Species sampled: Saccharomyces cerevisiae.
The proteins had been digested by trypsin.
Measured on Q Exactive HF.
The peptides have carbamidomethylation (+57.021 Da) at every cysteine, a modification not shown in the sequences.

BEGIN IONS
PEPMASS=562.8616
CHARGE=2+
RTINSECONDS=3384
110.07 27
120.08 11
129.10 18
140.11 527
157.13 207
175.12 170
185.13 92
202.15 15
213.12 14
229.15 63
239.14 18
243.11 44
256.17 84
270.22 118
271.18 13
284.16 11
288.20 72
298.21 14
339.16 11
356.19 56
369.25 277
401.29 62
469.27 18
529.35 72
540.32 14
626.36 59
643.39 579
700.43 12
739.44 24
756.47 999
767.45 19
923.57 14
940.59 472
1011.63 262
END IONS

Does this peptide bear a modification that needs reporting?
Affirmative: propionylation on K3.

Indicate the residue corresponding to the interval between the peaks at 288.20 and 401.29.
Taking the difference yields 113.09, in agreement with leucine or isoleucine (L/I), residue mass 113.08.

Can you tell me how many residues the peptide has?
It contains 9 residues.

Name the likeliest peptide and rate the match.
LAK(+56.03)LNQLLR (90%)

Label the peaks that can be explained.
756.47 y6
643.39 y5
940.59 y7
369.25 b3
1011.63 y8
157.13 a2
175.12 y1
270.22 internal K(+56.03)L-CO
185.13 b2
256.17 internal AK(+56.03)
529.35 y4
288.20 y2
401.29 y3
626.36 y5-NH3
356.19 internal LNQ
243.11 internal NQ
739.44 y6-NH3
469.27 internal LNQL
923.57 y7-NH3
540.32 internal K(+56.03)LNQ
298.21 internal K(+56.03)L
271.18 y2-NH3

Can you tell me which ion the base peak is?
The annotation at m/z 756.47 is y6, which stands for the last 6 residues (LNQLLR), charge 1+.

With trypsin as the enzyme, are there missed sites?
None present.

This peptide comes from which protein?
Enolase 1 (ENO1, P00924), residues 407 to 415; number of other genes with the same peptide: 1.